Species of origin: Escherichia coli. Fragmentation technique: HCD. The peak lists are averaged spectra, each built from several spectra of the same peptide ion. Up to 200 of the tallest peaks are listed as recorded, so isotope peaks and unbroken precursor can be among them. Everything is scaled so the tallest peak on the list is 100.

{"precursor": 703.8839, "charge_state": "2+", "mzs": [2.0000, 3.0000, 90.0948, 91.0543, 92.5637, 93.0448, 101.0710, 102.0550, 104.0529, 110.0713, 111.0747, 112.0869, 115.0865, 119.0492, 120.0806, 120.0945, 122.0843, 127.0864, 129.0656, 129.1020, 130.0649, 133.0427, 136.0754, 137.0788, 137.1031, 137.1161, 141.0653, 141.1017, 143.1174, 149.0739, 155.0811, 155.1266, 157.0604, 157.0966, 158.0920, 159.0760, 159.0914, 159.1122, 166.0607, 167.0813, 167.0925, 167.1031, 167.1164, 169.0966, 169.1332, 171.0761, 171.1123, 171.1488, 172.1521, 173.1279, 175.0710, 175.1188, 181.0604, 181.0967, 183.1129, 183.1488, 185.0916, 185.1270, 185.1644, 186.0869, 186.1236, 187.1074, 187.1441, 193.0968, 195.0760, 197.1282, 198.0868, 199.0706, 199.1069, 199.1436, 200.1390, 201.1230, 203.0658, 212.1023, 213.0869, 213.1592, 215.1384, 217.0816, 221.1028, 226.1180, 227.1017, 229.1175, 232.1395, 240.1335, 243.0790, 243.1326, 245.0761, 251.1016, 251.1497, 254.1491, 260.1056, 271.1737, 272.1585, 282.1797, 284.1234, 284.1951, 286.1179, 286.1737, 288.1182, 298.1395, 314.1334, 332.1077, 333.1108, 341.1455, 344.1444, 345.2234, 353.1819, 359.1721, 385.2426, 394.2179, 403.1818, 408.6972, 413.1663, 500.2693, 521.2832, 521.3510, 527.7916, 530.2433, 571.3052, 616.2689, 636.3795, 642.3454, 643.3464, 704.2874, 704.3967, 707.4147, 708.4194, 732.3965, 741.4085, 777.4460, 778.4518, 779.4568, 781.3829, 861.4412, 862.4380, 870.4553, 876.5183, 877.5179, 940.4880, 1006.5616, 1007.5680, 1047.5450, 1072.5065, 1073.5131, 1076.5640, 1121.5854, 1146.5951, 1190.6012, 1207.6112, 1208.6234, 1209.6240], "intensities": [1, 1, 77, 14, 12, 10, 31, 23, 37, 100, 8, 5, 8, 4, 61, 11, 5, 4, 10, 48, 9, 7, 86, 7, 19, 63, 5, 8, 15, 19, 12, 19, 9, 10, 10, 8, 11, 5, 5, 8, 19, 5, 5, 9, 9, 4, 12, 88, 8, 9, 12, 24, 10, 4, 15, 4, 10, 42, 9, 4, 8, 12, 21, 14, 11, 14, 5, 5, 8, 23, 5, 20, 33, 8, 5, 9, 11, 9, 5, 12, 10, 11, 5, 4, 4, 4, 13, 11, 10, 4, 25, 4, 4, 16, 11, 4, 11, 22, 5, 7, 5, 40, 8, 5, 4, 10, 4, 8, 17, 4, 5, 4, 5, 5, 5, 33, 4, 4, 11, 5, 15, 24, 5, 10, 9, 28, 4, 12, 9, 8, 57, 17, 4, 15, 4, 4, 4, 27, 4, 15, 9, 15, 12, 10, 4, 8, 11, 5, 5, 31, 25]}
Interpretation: VVSDEVAADTVR(+10)K(+8) (secure)
PTMs: a heavy SILAC label on R12 and a heavy SILAC label on K13
Formula: C46[13C]12H101N11[15N]6O22
Calculated monoisotopic mass: 1405.7532 Da
Bond coverage: 9 of 12
Protein: PTS system mannose-specific EIIAB component (manX, P69797)
Residues: 193-205
Protein's organism: Escherichia coli
Stretches of unproven order: T10-R12
Fragment ions:
- 102.0550: immonium E
- 137.1161: y1-H2O
- 155.1266: y1
- 171.1488: a2
- 172.1521: a2 M+1
- 199.1436: b2
- 286.1737: b3
- 288.1182: internal ADT
- 332.1077: internal SDE
- 333.1108: internal SDE M+1
- 344.1444: internal DEV
- 521.3510: y4
- 530.2433: b5
- 636.3795: y5
- 707.4147: y6
- 708.4194: y6 M+1
- 778.4518: y7
- 779.4568: y7 M+1
- 877.5179: y8
- 1006.5616: y9
- 1007.5680: y9 M+1
- 1121.5854: y10
- 1190.6012: y11-H2O
- 1208.6234: y11
- 1209.6240: y11 M+1